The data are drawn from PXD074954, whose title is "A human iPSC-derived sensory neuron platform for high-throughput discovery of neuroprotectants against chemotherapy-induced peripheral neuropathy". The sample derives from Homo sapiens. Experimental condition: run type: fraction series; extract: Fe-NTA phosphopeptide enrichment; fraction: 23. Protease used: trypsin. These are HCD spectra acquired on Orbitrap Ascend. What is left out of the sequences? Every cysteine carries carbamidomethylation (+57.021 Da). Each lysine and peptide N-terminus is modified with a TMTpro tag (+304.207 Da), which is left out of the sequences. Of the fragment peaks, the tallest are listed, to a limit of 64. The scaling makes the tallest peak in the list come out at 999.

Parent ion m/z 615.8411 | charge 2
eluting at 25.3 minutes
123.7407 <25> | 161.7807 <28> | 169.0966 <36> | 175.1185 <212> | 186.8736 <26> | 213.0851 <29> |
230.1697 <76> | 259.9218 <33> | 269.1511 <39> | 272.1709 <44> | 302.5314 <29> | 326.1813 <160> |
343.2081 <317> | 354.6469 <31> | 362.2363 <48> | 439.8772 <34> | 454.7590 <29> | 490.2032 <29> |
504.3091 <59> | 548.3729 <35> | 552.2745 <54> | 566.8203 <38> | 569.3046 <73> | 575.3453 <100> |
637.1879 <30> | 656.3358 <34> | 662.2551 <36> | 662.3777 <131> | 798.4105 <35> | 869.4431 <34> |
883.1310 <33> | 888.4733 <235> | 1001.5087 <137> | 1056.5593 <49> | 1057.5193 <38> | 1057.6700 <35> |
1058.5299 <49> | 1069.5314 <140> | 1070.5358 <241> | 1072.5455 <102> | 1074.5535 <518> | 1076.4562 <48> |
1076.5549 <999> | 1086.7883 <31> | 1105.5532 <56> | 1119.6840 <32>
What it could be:
#1 GAAASPEPAR - 99%
Modified residues: only the fixed ones | Elemental formula: C46[13C]7H88N14[15N]2O17 | Precursor error: -1.0 ppm | Bonds covered: 7 of 9 | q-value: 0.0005 | Order not fixed by the main ion series: P6-E7, P8-A9
Identified fragments: 343.2081 is y3 | 888.4733 is b7 | 175.1185 is y1 | 326.1813 is y3-NH3 | 662.3777 is b5 | 575.3453 is b4 | 569.3046 is y5 | 504.3091 is b3 | 552.2745 is y5-NH3 | 1056.5593 is b9 | 362.2363 is b1 | 798.4105 is y8 | 869.4431 is y9 | 656.3358 is y6